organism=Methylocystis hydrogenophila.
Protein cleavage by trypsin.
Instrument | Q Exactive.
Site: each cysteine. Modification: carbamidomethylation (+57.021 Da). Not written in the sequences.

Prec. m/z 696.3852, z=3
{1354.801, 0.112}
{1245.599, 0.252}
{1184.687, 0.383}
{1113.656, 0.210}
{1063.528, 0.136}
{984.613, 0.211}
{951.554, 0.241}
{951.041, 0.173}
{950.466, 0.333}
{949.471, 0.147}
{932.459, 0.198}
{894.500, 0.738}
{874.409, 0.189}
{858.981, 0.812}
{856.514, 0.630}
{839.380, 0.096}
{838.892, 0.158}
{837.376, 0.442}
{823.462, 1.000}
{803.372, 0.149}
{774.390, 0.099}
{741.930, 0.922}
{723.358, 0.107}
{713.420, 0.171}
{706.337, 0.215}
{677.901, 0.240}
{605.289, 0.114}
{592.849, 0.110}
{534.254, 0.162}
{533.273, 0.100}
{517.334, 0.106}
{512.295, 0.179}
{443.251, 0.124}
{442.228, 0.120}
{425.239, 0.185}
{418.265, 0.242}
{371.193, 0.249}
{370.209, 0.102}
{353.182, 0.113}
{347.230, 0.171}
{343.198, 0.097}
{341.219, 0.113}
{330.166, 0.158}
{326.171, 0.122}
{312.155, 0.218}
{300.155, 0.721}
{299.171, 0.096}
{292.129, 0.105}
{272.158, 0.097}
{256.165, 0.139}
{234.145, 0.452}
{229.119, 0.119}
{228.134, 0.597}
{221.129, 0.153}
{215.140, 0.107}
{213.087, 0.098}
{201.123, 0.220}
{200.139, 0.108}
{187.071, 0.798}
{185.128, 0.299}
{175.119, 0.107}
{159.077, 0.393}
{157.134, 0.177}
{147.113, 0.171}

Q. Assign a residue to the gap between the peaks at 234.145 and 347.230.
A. For a gap of 113.085, the match is leucine or isoleucine (L/I), with residue mass 113.084.

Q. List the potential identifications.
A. GELAAYGAGLAEKPEIVALSK
Confidence: 0.99

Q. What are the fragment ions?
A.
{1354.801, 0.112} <y13>
{1245.599, 0.252} <n/a>
{1184.687, 0.383} <y11>
{1113.656, 0.210} <y10>
{1063.528, 0.136} <n/a>
{984.613, 0.211} <y9>
{951.554, 0.241} <n/a>
{951.041, 0.173} <y19++>
{950.466, 0.333} <n/a>
{949.471, 0.147} <n/a>
{932.459, 0.198} <n/a>
{894.500, 0.738} <y18++>
{874.409, 0.189} <n/a>
{858.981, 0.812} <y17++>
{856.514, 0.630} <y8>
{839.380, 0.096} <n/a>
{838.892, 0.158} <n/a>
{837.376, 0.442} <n/a>
{823.462, 1.000} <y16++>
{803.372, 0.149} <n/a>
{774.390, 0.099} <n/a>
{741.930, 0.922} <y15++>
{723.358, 0.107} <n/a>
{713.420, 0.171} <y14++>
{706.337, 0.215} <n/a>
{677.901, 0.240} <y13++>
{605.289, 0.114} <b6>
{592.849, 0.110} <y11++>
{534.254, 0.162} <n/a>
{533.273, 0.100} <n/a>
{517.334, 0.106} <y5>
{512.295, 0.179} <n/a>
{443.251, 0.124} <n/a>
{442.228, 0.120} <b5>
{425.239, 0.185} <n/a>
{418.265, 0.242} <y4>
{371.193, 0.249} <b4>
{370.209, 0.102} <n/a>
{353.182, 0.113} <b4-H2O>
{347.230, 0.171} <y3>
{343.198, 0.097} <a4>
{341.219, 0.113} <n/a>
{330.166, 0.158} <n/a>
{326.171, 0.122} <n/a>
{312.155, 0.218} <n/a>
{300.155, 0.721} <b3>
{299.171, 0.096} <GAGL internal>
{292.129, 0.105} <AYG internal>
{272.158, 0.097} <a3>
{256.165, 0.139} <LAA internal>
{234.145, 0.452} <y2>
{229.119, 0.119} <n/a>
{228.134, 0.597} <n/a>
{221.129, 0.153} <n/a>
{215.140, 0.107} <n/a>
{213.087, 0.098} <n/a>
{201.123, 0.220} <y4-NH3++>
{200.139, 0.108} <n/a>
{187.071, 0.798} <b2>
{185.128, 0.299} <LA internal>
{175.119, 0.107} <n/a>
{159.077, 0.393} <a2>
{157.134, 0.177} <LA-CO internal>
{147.113, 0.171} <y1>
Probable second peptide in the scan: LNIAACSLGGAQSAFDHSLR/3 at m/z 696.68, with y1 = 175.12, b2 = 228.13, b3 = 341.22, y4 = 512.30, y6 = 774.39, y8 = 932.46, y12 = 1245.60